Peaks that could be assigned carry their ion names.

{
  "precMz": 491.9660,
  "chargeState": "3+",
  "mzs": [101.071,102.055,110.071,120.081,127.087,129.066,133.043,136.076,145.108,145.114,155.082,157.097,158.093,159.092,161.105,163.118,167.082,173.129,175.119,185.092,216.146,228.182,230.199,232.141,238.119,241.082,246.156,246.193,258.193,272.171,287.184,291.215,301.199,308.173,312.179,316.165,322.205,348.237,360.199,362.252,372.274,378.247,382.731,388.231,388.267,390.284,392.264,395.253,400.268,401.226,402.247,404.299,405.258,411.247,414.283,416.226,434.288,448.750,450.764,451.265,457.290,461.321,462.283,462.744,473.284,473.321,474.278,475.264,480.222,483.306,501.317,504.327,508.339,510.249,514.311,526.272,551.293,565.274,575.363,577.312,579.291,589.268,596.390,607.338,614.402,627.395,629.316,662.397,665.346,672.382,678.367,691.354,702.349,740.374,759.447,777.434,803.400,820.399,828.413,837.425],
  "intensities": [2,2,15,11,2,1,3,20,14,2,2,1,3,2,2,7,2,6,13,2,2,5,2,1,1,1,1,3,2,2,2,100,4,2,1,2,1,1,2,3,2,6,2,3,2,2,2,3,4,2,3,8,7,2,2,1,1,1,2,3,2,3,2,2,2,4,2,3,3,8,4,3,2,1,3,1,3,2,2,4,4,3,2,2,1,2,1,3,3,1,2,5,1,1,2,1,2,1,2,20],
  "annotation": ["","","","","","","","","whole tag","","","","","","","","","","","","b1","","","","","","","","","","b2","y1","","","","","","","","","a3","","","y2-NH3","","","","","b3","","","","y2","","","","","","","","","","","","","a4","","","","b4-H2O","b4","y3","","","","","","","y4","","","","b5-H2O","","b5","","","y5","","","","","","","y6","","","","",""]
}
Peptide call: [iTRAQ4plex]-AALTLTPSAVNK[iTRAQ4plex] (secure, 99%)
Modifications: an iTRAQ 4-plex tag on the N-terminus and an iTRAQ 4-plex tag on K12
Molecular formula: C60[13C]6H116N16[15N]2O19
Calculated monoisotopic mass: 1472.8806 Da
Precursor error: -3.0 ppm
Cleavages seen: 11 of 11
Stretches of unproven order: none

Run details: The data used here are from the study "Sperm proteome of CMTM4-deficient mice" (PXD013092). Sample: Mus musculus. Sample conditions: material: sperm; itraq mix: Cmtm4 knockout and wild type. Digestion: trypsin. Spectra were acquired on Q Exactive.